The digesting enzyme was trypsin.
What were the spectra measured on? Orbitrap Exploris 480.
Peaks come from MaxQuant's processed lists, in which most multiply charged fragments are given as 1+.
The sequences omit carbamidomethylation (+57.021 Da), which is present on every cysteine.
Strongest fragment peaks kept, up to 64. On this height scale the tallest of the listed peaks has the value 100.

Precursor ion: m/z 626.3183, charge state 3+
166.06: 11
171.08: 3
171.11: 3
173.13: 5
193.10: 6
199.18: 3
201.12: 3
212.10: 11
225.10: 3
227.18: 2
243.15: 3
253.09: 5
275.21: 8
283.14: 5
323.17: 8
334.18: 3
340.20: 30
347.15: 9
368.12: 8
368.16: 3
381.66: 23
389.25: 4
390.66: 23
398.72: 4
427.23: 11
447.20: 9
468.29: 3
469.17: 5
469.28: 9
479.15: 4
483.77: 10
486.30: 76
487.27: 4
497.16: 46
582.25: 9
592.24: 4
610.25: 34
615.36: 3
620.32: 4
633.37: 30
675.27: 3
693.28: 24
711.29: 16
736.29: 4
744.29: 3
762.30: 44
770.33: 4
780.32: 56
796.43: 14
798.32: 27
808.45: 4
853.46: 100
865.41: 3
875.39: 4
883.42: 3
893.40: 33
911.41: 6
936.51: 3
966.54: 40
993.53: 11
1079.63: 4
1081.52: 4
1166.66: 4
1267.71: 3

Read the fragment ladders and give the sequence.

The 3+ precursor ion, m/z 626.3183, has neutral mass 1875.933 Da.

y series, reading in from the C-terminus, initial value water plus a proton (19.018):
y2 275.21: +256.19 = tentatively K + K
y3 389.25: +114.04 = N
y4 486.30: +97.05 = P
y5 633.37: +147.07 = F
y6 796.43: +163.06 = Y
y7 853.46: +57.03 = G
y8 966.54: +113.08 = L/I
y9 1079.63: +113.09 = L/I
y10 1166.66: +87.03 = S
y11 1267.71: +101.05 = T
The whole peptide (MH+) lies 609.23 above the last y ion, matching a gap, left open

Here is the b series, read from the N-terminus and starting from a proton (1.007):
b1 166.06: +165.05 = H with the terminal +27.99
b2 253.09: +87.03 = S
b3 368.12: +115.03 = D
b4 497.16: +129.04 = E
b5 610.25: +113.09 = L/I
b6 711.29: +101.04 = T
b7 798.32: +87.03 = S
b8 911.41: +113.09 = L/I
b10 1081.52: +170.11 = a gap (could be A + V, or G + L/I, in either order)

Sequence with mass gaps: [Formyl]-HSDELTSLLGYFPN{256.19}. Any L could be I.

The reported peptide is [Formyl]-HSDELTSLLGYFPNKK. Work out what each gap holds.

KK weighs 256.190, for the gap of 256.19.
The peptide's calculated mass is 1875.937 Da.

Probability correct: 90%
Ion assignments: b1 at 166.06, internal LG at 171.11, internal SL-CO at 173.13, internal LL-CO at 199.18, internal SL at 201.12, internal PN at 212.10, a2 at 225.10, internal LL at 227.18, internal NK at 243.15, b2 at 253.09, y2 at 275.21, internal LGY at 334.18, internal PNK at 340.20, b6-H2O²⁺ at 347.15, b3 at 368.12, internal GYF at 368.16, y3 at 389.25, b7-H2O²⁺ at 390.66, y6²⁺ at 398.72, y7²⁺ at 427.23, b8-H2O²⁺ at 447.20, y4-H2O at 468.29, a4 at 469.17, y4-NH3 at 469.28, b4-H2O at 479.15, y8²⁺ at 483.77, y4 at 486.30, internal FPNK at 487.27, b4 at 497.16, a5 at 582.25, b5-H2O at 592.24, b5 at 610.25, p-H2O³⁺ at 620.32, y5 at 633.37, b6-H2O at 693.28, b6 at 711.29, a7 at 770.33, b7-H2O at 780.32, y6 at 796.43, b7 at 798.32, y7 at 853.46, a8 at 883.42, b8-H2O at 893.40, b8 at 911.41, y8 at 966.54, y9 at 1079.63, b10 at 1081.52, y10 at 1166.66, y11 at 1267.71